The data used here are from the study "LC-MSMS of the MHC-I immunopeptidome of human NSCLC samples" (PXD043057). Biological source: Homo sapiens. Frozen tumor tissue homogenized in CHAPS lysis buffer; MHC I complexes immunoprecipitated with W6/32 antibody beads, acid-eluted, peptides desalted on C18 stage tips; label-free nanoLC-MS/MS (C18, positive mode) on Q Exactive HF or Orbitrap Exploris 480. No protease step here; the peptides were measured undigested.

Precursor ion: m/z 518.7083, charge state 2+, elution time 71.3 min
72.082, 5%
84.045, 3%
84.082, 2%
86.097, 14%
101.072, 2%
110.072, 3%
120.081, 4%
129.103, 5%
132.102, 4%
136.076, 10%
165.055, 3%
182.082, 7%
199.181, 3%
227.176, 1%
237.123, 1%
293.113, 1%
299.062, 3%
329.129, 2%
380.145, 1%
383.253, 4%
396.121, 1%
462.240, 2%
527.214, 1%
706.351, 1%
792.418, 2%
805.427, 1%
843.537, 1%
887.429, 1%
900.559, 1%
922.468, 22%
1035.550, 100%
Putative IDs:
1. YTDFPCQY | fairly confident
PTMs: none | Elemental formula: C48H61N9O15S | Error: +1.2 ppm | Bond coverage: 3 of 7 | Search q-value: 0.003 | Protein: Protein phosphatase 1 regulatory subunit 3B (PPP1R3B, Q86XI6) | Protein positions: 172-179 | Organism: Homo sapiens | Order not fixed by the main ion series: Y1-D3, P5-Q7
Explained peaks:
  84.045 Q-NH3 immonium
  101.072 Q immonium
  120.081 F immonium
  136.076 Y immonium
  182.082 y1+
  237.123 a2+
  293.113 y2-NH3+
  380.145 b3+
  396.121 y3-NH3+
  527.214 b4+